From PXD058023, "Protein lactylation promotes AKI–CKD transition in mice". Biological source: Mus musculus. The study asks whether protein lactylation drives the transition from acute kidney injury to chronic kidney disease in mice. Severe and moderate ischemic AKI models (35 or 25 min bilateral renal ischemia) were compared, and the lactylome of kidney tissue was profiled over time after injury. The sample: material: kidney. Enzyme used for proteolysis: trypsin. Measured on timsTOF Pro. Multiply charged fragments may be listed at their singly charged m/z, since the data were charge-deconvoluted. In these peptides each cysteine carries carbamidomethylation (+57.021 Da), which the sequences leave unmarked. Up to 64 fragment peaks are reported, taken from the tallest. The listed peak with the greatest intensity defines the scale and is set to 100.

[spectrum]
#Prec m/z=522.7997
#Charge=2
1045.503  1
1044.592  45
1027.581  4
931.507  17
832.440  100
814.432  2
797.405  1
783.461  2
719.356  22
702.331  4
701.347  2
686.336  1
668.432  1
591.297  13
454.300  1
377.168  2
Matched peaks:
y3 377.168
y4 591.297
y5 719.356
y6 832.440
y7 931.507
b4 454.300
b5 668.432
b6 783.461
y5-H2O 701.347
y5-NH3 702.331
y6-H2O 814.432
prec 1044.592
Peptide call: LVLQK[hydroxyisobutyryl]DDK (probable)
Elemental formula: C46H81N11O16 | Theoretical neutral mass: 1043.5863 Da | Backbone bonds with an ion: 6 of 7 | Order not shown by the fragments: D7-K8